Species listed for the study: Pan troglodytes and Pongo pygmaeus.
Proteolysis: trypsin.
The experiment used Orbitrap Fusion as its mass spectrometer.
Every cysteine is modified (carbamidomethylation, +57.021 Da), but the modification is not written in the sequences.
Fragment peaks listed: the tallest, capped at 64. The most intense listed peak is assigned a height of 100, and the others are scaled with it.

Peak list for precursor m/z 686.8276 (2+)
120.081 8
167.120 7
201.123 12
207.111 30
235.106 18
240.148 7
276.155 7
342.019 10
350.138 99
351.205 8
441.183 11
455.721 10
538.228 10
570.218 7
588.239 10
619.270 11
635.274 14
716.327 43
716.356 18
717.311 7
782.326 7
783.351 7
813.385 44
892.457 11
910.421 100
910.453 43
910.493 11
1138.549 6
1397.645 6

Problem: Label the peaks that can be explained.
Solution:
mz,ion
276.155,y_2
619.270,y_5
716.327,y_6
813.385,y_7
910.421,y_8
455.721,y_8++
1138.549,y_10
235.106,b_2
350.138,b_3
207.111,a_2
538.228,internal PPPMD
120.081,F immonium

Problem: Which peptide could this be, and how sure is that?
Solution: SFDIPPPPMDEK
Conf.: very strong